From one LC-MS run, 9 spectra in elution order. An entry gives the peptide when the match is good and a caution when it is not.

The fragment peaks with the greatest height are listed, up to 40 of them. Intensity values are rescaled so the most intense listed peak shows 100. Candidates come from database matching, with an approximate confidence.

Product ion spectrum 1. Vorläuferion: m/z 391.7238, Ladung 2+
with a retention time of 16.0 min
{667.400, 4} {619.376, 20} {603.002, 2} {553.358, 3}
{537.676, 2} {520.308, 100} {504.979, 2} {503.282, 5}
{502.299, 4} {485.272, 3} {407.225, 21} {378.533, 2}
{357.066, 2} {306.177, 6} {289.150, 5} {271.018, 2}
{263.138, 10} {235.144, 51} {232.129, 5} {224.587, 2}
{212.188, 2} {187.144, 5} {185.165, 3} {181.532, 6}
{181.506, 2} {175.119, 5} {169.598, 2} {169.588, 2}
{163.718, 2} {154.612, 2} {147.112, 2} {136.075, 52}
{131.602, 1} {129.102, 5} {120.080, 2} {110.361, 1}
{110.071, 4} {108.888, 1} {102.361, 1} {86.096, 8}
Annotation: nothing assigned
Best hit: unknown
Measured neutral mass: 781.433 Da

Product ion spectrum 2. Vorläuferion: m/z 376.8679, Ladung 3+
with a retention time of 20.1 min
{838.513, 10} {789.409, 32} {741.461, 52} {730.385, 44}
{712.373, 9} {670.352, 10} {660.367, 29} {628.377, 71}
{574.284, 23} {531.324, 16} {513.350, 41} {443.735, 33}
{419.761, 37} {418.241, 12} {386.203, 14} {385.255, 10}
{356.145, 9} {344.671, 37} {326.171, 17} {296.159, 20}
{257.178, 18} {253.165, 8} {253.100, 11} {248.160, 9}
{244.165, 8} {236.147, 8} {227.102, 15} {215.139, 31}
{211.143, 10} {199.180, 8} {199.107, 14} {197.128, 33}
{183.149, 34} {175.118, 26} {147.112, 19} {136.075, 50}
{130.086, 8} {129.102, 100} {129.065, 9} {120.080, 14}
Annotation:
- y8^2, 443.74
- y7, 789.41
- a2, 215.14
- y1, 175.12
- y8^3, 296.16
- y7-H2O^2, 386.20
Best hit: ELPDTVGELR
Reliability: probable
Measured neutral mass: 1127.582 Da
Apparently also in the isolation window: YKPLDLRPK/3 at m/z 377.23, with y1 147.11, y2 244.17, y4 513.35, y5 628.38, y6 741.46, y7 838.51

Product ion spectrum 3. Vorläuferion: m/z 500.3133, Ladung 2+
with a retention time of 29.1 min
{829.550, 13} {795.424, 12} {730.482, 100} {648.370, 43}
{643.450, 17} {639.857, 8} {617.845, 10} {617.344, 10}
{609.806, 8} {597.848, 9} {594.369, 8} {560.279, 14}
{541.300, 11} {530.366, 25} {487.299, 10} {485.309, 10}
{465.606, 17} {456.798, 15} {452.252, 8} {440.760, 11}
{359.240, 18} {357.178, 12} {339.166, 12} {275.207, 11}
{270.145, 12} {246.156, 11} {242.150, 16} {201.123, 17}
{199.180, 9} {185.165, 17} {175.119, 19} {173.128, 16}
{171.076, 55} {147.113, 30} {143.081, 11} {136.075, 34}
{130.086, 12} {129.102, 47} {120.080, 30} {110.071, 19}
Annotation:
- y1-H2O, 129.10
- y1, 147.11
- y6, 643.45
- y2-NH3, 201.12
- b3-H2O, 339.17
- b3, 357.18
- y1-NH3, 130.09
- b5, 541.30
Best hit: LNEAIKLAK
Reliability: favoured
Alternative assignments: IQEAVKALK - outside chance
More than one sequence is compatible with the scan.
Measured neutral mass: 998.612 Da

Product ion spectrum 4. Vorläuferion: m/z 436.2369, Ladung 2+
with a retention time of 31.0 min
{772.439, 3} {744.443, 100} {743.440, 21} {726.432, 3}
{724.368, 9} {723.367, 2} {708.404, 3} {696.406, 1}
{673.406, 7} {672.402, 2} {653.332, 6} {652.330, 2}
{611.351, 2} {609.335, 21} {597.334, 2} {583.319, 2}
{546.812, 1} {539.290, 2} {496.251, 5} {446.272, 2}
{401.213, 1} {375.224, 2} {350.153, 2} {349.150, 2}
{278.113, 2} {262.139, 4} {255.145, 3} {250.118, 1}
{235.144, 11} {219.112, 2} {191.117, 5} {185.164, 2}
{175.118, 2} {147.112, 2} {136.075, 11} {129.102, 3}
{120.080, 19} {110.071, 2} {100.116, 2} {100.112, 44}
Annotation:
- imm(Y), 136.08
- y6, 708.40
- y2-NH3, 255.15
- y1, 175.12
- y5, 611.35
Best hit: YPPELPR
Reliability: probable
Measured neutral mass: 870.459 Da

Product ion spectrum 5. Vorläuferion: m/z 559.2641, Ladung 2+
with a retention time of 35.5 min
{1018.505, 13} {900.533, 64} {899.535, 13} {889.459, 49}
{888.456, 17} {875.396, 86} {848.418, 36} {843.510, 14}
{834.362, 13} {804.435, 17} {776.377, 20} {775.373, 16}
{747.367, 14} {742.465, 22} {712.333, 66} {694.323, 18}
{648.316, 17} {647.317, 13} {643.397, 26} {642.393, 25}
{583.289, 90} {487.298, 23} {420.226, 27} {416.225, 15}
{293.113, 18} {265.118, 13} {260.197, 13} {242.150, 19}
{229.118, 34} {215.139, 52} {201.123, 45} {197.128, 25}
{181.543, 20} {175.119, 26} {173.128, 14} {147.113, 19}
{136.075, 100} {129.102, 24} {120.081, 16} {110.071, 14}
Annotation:
- imm(Y), 136.08
- y4, 583.29
- y6, 875.40
- y5, 712.33
- a2, 215.14
- y3, 420.23
- y1-H2O, 129.10
- y1, 147.11
- internal YE, 293.11
- y5-H2O, 694.32
- y2, 260.20
- internal YE-CO, 265.12
Best hit: ELYEYC[Carbamidomethyl]IK
Reliability: secure
Measured neutral mass: 1116.514 Da

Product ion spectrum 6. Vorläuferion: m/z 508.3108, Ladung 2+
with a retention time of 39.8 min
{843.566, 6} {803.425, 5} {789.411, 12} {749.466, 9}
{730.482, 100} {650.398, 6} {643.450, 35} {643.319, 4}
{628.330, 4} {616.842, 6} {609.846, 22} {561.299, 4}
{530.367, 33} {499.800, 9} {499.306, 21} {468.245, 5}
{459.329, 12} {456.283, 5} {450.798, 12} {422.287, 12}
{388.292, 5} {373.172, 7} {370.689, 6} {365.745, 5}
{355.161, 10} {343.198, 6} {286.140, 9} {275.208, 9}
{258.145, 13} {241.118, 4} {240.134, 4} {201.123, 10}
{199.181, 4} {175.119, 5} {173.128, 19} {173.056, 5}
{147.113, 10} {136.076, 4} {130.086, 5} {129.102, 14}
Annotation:
- p-H2O^2, 499.31
- y1-H2O, 129.10
- y4, 459.33
- y1, 147.11
- y2, 275.21
- p-NH3^2, 499.80
- y3, 388.29
- y1-NH3, 130.09
- b6, 628.33
Best hit: LEISNAIKK
Reliability: secure
Measured neutral mass: 1014.607 Da

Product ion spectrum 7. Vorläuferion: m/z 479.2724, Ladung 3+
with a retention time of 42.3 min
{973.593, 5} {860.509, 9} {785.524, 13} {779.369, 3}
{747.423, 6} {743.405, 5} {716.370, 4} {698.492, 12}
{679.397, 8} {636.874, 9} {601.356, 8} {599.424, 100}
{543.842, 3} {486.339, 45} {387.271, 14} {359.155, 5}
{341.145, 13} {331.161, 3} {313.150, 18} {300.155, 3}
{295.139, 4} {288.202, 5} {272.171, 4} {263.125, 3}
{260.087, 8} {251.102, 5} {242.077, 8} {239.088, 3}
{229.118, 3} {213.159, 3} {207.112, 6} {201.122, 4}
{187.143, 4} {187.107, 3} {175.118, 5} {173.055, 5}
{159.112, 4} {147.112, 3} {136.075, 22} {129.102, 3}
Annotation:
- imm(Y), 136.08
- y11^2, 636.87
- y7, 860.51
- y10^2, 601.36
- y6, 747.42
- a2, 207.11
- y8, 973.59
- y1-H2O, 129.10
- y9^2, 543.84
- y1, 147.11
Best hit: YADLLLEKETLK
Reliability: secure
Measured neutral mass: 1434.795 Da
Apparently also in the isolation window: GDSVIVVLR/2 at m/z 479.29, with b2 173.06, y1 175.12, b3 260.09, y2 288.20, b4 359.16, y3 387.27, y4 486.34, y5 599.42, y6 698.49, y7 785.52

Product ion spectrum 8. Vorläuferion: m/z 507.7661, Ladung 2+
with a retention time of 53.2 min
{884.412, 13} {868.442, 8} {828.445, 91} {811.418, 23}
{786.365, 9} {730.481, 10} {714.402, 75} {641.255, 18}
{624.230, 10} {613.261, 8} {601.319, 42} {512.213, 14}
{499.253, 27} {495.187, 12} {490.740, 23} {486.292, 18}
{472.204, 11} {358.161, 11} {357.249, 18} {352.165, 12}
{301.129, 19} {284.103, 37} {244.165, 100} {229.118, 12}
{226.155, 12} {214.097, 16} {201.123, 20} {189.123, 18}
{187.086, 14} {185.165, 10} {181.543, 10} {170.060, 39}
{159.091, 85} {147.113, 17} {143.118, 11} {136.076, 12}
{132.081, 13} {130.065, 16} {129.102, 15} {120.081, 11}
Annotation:
- y2, 244.17
- y7, 828.45
- imm(W), 159.09
- y6, 714.40
- y5, 601.32
- b2-NH3, 284.10
- p-NH3^2, 499.25
- y7-NH3, 811.42
- internal LD-CO, 201.12
- b2, 301.13
- b5-NH3, 641.26
- y4, 486.29
- y3, 357.25
- y1, 147.11
- y1-H2O, 129.10
- b4-NH3, 512.21
- internal LD, 229.12
- y2-H2O, 226.16
- internal LDE, 358.16
- internal NLDE, 472.20
Best hit: WNLDELPK
Reliability: secure
Measured neutral mass: 1013.518 Da

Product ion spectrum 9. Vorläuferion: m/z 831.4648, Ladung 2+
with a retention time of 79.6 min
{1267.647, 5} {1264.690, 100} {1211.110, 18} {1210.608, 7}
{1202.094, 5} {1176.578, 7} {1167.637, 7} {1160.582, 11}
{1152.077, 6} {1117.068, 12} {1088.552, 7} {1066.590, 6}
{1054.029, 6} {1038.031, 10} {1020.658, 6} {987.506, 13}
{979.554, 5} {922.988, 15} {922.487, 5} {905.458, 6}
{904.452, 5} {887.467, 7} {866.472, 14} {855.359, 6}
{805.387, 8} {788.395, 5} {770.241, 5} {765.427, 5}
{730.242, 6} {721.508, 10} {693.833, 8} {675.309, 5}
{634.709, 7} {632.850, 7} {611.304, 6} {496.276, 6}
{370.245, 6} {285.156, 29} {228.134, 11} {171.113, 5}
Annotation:
- y12, 1264.69
- b3, 285.16
- y8, 866.47
- internal LN, 228.13
- y11, 1167.64
- y12^2, 632.85
- y10, 1066.59
- b2, 171.11
- y9, 979.55
- y7, 765.43
Best hit: GLNLPTSITSAAFTLR
Reliability: secure
Measured neutral mass: 1660.915 Da

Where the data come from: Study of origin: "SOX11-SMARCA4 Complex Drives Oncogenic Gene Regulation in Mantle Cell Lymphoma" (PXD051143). The sample comes from Homo sapiens. Conditions of this sample: strain: JVM2; material: nuclear protein extract; genotype: BioID2 only (control); treatment: doxycycline 0.1 ug/mL and biotin 50 uM; time: 24 h; extract: streptavidin pull-down of biotinylated proteins. Proteins were subjected to digestion with trypsin. The mass spectrometer used was Orbitrap Fusion Lumos, with HCD as the fragmentation method.